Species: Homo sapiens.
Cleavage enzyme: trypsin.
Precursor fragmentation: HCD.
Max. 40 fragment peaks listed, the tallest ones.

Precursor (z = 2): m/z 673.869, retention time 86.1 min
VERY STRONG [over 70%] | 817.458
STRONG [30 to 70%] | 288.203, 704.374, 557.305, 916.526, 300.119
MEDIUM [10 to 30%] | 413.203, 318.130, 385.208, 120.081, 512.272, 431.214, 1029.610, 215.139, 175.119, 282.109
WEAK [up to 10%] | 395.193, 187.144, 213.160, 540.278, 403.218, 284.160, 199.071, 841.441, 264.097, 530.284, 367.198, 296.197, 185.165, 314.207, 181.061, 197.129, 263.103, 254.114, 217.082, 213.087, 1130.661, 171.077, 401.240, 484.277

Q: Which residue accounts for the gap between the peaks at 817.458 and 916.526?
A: Gap of 99.068 observed, consistent with residue mass 99.068 for valine (V).

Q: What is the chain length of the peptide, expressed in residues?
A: Peptide length = 12 residues.

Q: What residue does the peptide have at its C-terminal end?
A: Arginine (R)

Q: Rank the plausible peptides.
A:
#1 Q(deam)STLVLFPGDLR	0.99

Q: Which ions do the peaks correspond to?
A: y1 = 175.119, y2 = 288.203, y5 = 557.305, y6 = 704.374, y7 = 817.458, y8 = 916.526, y9 = 1029.610, y10 = 1130.661, b2 = 217.082, b3 = 318.130, b4 = 431.214, b5 = 530.284, y5-NH3 = 540.278, b2-H2O = 199.071, b3-H2O = 300.119, b4-H2O = 413.203, b5-H2O = 512.272, a4 = 403.218, int(LV-CO) = 185.165, int(TL-CO) = 187.144, int(TL-H2O) = 197.129, int(LV) = 213.160, int(TL) = 215.139, int(TLV-H2O) = 296.197, int(TLV) = 314.207, int(STLV) = 401.240, F immonium = 120.081